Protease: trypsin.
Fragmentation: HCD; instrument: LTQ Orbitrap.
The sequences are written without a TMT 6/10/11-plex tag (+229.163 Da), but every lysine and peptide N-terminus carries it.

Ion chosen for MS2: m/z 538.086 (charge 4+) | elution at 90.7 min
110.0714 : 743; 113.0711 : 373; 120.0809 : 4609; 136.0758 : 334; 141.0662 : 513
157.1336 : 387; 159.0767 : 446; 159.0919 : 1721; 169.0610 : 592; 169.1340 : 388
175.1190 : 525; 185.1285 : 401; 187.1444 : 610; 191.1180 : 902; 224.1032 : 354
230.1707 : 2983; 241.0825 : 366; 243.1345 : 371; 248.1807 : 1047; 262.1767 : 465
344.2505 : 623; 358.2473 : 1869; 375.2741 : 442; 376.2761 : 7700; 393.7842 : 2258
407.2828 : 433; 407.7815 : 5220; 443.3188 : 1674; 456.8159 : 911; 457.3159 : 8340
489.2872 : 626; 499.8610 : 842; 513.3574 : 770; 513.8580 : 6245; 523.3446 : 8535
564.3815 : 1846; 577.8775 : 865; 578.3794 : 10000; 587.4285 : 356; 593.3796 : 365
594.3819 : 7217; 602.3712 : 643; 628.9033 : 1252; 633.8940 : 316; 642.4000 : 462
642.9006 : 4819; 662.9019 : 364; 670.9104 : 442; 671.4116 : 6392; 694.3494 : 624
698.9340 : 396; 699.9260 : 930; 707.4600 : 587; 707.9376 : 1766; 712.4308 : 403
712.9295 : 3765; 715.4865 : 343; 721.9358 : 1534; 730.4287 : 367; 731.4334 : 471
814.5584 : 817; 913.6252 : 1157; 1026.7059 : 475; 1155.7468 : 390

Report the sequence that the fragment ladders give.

Precursor m/z = 538.086, charge = 4+, neutral mass = 2148.315 Da.

y ions: C-terminus first, starting mass water plus a proton (19.018):
y1 376.2761: +357.2583 = K(+229.16)
y2 523.3446: +147.0685 = F
y3 594.3819: +71.0373 = A
y4 707.4600: +113.0781 = L/I
From the last y ion to the whole peptide (MH+): 1441.86 = a gap (residues unknown)

The b series is read from the N-terminus and starts from a proton (1.007):
b1 587.4285: +586.4212 = K(+229.16) with the terminal +229.16
b2 715.4865: +128.0580 = Q
b3 814.5584: +99.0719 = V
b4 913.6252: +99.0668 = V
b5 1026.7059: +113.0807 = L/I
b6 1155.7468: +129.0409 = E

Across the two ladders, b 1155.7468 to the complement of y 707.4600: 287.12 = perhaps M + R, or T + W (order unknown)

Putting the steps together: KQVVLE[gap 287.12]LAFK. This is not a full sequence. L stands for leucine or isoleucine, which have the same mass.

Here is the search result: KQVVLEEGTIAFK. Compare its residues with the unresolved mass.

The gap of 287.12 is EGT, calculated 287.112.
The whole peptide comes to 2148.313 Da, against 2148.315 measured.

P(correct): 0.99
Fragment matches: y1+ (376.2761) | y2+ (523.3446) | y2++ (262.1767) | y3+ (594.3819) | y4+ (707.4600) | b1+ (587.4285) | b2+ (715.4865) | b2++ (358.2473) | b3+ (814.5584) | b3++ (407.7815) | b4+ (913.6252) | b4++ (457.3159) | b5+ (1026.7059) | b5++ (513.8580) | b6+ (1155.7468) | b6++ (578.3794) | b7++ (642.9006) | b8++ (671.4116) | b9++ (721.9358) | b7-H2O++ (633.8940) | b8-NH3++ (662.9019) | b9-H2O++ (712.9295) | int. GT-H2O (141.0662) | int. IA-CO (157.1336) | int. GT (159.0767) | int. IA (185.1285) | int. LE (243.1345) | imm(F) (120.0809) | tag ion (230.1707)